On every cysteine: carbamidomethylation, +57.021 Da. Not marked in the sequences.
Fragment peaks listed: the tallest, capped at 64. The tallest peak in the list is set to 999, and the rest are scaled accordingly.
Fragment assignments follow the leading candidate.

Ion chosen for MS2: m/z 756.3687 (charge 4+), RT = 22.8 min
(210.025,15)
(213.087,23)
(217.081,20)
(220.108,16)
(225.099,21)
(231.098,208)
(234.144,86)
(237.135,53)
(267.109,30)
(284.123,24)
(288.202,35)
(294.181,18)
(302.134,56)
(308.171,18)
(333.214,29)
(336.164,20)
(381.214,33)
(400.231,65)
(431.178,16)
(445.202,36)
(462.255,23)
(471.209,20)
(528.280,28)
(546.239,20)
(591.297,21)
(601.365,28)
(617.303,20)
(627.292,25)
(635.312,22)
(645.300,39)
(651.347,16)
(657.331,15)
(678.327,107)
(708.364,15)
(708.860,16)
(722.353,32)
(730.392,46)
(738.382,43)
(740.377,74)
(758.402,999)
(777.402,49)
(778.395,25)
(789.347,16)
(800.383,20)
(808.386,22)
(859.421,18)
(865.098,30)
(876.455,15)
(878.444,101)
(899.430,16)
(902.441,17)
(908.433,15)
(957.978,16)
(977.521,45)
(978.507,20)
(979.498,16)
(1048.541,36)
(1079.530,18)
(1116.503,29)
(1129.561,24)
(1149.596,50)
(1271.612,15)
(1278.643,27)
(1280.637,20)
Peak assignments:
b2-18 213.087
b2 231.098
y2 234.144
b3-18 284.123
b3 302.134
y3 333.214
int. PTH 336.164
b4 431.178
y4 462.255
b10-17^2+ 546.239
y5 591.297
y6 678.327
y13^2+ 708.364
y13^2+ isotope 708.860
y7 777.402
y8 878.444
y17^2+ 957.978
y9 977.521
y10 1048.541
y19^2+ 1079.530
y11 1149.596
y12 1278.643
Suggested sequence: TEAEPTHVNEEKLEHETAVTVSEEVSK, confident, 99%
Mods: none
Molecular formula: C127H204N34O51
Monoisotopic mass: 3021.4415 Da
Precursor mass error: +1.4 ppm
Intensity explained: 33%
Bond coverage: 17 of 26
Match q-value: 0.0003
Source protein: A-kinase anchor protein 12 (AKAP12, Q02952)
Protein positions: 1346-1372
Species: Homo sapiens
Neutral mass: 3021.446 Da
Order not shown by the fragments: T1-E2, P5-V8, N9-E10, E11-E14, S26-K27

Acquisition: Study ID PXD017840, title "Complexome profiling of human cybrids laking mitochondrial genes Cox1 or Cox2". Sample origin: Homo sapiens. Conditions of this sample: run type: fraction series; strain: 143B osteosarcoma-derived cybrid; genotype: lacking mitochondrial MT-CO2 (Cox2); extract: blue-native gel slice, in-gel tryptic digest; fraction: 30. The proteins were cleaved with trypsin. Precursors were fragmented using HCD; instrument: Q Exactive.